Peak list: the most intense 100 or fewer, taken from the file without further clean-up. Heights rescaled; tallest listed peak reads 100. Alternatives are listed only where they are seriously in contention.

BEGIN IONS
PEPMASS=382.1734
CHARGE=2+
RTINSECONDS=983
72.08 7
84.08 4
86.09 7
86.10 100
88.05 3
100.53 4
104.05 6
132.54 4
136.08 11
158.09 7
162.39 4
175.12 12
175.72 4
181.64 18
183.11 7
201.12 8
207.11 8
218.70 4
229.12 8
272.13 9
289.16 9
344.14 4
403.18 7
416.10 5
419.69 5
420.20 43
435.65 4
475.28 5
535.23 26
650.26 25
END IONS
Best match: IDDMGGR
Probability: 99%
Close rivals: none
Modified residues: none
Calculated monoisotopic mass: 762.3330 Da
Precursor error: -1.0 ppm
Share of listed intensity explained: 71%
Cleavages seen: 5 of 6
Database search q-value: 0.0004
Fragment annotation: immonium L/I (86.10), y4 (420.20), y5 (535.23), y6 (650.26), y1 (175.12), y3 (289.16), y3-17 (272.13), b2 (229.12), a2 (201.12), y1-17 (158.09), y4-17 (403.18), immonium M (104.05), b3 (344.14)

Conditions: The biological material was derived from Arabidopsis thaliana. Experimental condition: genotype: DCS2 overexpression (YFP tag); treatment: immunoprecipitation bait DCS2 (YFP tag). Cleaved with trypsin. Acquisition: HCD on Orbitrap Fusion.